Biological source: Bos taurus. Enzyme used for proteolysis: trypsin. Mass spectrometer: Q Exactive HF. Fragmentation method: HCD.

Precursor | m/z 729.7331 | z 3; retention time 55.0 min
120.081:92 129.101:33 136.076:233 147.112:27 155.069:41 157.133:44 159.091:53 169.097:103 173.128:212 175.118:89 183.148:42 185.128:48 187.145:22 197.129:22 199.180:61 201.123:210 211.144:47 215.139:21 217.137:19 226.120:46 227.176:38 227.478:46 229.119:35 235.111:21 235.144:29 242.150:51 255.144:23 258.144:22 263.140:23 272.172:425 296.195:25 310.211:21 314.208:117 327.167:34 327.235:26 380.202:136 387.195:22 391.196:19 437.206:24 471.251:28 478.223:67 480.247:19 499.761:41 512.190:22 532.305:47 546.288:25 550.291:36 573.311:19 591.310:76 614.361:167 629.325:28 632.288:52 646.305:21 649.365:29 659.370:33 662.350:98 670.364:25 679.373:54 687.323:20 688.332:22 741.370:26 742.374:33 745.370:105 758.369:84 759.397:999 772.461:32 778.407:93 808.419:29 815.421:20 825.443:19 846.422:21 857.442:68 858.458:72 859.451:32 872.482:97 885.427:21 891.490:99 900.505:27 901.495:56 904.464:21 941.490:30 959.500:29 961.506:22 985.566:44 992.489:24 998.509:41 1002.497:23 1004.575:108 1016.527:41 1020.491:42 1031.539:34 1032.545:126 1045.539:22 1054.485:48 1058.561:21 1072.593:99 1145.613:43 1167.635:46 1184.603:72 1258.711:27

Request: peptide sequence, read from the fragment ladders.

At charge 3+, a precursor m/z of 729.7331 gives a neutral mass of 2186.177 Da.

Here is the y series, read from the C-terminus and starting from water plus a proton (19.018):
y1 175.118: +156.100 = R
y3 391.196: +216.078 = a gap, perhaps D + T, or E + S
y4 478.223: +87.027 = S
y5 591.310: +113.087 = L/I
y6 662.350: +71.040 = A
y7 759.397: +97.047 = P
y8 872.482: +113.085 = L/I
y9 985.566: +113.084 = L/I
y10 1072.593: +87.027 = S
Subtract the last y ion from the whole peptide (MH+): 1114.59 = residues left unassigned

b series read N-terminus first; origin at a proton (1.007):
b2 185.128: +184.121 = a gap, perhaps A + L/I
b3 242.150: +57.022 = G
b 646.305: +404.155 = residues left unassigned
b 745.370: +99.065 = V
b 858.458: +113.088 = L/I
b 959.500: +101.042 = T
b 1016.527: +57.027 = G

b 1016.527 plus y 1072.593 differs from the neutral mass plus two protons by 99.07 = V

Together the steps give (184.121 Da)G(404.155 Da)VLTGVSLLPALS(216.078 Da)R, with each open stretch written as its mass. Mass does not tell L from I, so L stands for either.

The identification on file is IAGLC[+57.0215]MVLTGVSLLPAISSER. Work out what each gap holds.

184.121: IA, 184.121 by calculation
404.155: LC[+57.0215]M, 404.155 by calculation
216.078: SE, 216.075 by calculation
The whole peptide comes to 2186.180 Da, against 2186.177 measured.

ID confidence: confident, 99%
Matched peaks: a2 157.133; y1 175.118; b2 185.128; b3 242.150; int(TGV) 258.144; int(VLT-H2O) 296.195; int(VLT) 314.208; y7²⁺ 380.202; y3 391.196; y4 478.223; y5 591.310; b6 646.305; y6 662.350; y7-NH3 742.374; b7 745.370; y7 759.397; b8 858.458; y8 872.482; b9-H2O 941.490; b9 959.500; y9 985.566; b10-H2O 998.509; b10 1016.527; y10 1072.593; b12-H2O 1184.603